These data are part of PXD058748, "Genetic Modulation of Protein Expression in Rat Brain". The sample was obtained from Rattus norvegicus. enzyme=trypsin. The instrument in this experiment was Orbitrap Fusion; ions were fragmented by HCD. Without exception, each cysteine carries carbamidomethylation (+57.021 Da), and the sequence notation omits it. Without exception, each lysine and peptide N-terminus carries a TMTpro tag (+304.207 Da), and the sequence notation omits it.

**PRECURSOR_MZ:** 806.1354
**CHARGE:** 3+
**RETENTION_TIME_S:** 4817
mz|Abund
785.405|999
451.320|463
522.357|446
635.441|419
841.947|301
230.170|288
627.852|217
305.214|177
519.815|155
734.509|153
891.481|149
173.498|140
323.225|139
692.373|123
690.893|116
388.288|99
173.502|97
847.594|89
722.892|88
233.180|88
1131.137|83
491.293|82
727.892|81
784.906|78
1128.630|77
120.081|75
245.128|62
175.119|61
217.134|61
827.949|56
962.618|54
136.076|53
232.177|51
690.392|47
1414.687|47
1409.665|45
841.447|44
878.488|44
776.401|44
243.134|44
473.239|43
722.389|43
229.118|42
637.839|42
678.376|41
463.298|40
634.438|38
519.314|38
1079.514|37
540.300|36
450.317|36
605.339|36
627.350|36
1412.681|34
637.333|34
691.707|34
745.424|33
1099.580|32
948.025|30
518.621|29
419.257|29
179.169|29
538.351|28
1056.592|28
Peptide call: WKDTDEADLVLAK (0.99)
Modified residues: only the fixed ones; Chemical formula: C91[13C]21H181N19[15N]6O32; Theoretical neutral mass: 2415.3831 Da; Precursor error: +0.5 ppm; Bond coverage: 10 of 12; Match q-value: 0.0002; Protein: Cbx5 protein (Cbx5, B2RYU7); Protein positions: 142-154; Neutral mass: 2415.384 Da; Order not fixed by the main ion series: K2-D3, T4-D5
Interpreted peaks: 229.12 [internal-DL], 305.21 [whole tag], 451.32 [y1], 463.30 [a1], 491.29 [b1], 519.82 [b3²⁺], 522.36 [y2], 627.85 [b5²⁺], 635.44 [y3], 692.37 [b6²⁺], 727.89 [b7²⁺], 734.51 [y4], 776.40 [b8-H2O²⁺], 785.41 [b8²⁺], 841.95 [b9²⁺], 847.59 [y5], 891.48 [b10²⁺], 948.03 [b11²⁺], 962.62 [y6]